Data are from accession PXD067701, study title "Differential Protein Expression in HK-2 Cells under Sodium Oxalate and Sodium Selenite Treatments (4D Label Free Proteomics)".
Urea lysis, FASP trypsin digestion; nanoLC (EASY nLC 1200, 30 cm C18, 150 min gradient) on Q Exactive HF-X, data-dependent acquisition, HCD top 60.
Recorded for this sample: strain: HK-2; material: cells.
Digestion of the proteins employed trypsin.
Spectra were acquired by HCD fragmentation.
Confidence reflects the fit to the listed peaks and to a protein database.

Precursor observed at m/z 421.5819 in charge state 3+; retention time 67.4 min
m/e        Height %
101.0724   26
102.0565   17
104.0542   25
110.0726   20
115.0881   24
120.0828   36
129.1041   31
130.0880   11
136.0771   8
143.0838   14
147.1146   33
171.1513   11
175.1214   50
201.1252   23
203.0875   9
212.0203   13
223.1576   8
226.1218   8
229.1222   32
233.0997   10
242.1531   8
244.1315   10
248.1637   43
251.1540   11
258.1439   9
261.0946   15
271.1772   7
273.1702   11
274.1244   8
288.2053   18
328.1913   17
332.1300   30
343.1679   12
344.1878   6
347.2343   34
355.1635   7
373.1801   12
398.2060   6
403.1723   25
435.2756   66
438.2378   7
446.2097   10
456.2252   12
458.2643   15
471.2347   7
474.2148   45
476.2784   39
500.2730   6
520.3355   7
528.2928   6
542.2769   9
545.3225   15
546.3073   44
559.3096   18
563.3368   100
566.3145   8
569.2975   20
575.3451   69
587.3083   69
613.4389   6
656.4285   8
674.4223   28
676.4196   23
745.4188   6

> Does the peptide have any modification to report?
No.

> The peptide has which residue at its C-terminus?
Arginine, written R.

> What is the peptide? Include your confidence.
  DKETLIQFLR, near certain

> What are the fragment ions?
y4 at 563.3368 | b5 at 587.3083 | y3 at 435.2756 | y1 at 175.1214 | y4-NH3 at 546.3073 | Imm-F at 120.0828 | Imm-Q at 101.0724 | y5 at 676.4196 | b5-H2O at 569.2975 | y2 at 288.2053 | a5 at 559.3096 | Imm-E at 102.0565 | y4-H2O at 545.3225 | b2 at 244.1315 | b2-H2O at 226.1218 | y2-NH3 at 271.1772 | b3-H2O at 355.1635

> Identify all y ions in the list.
y1, y2, y3, y4 and y5.

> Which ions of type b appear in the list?
b2 and b5.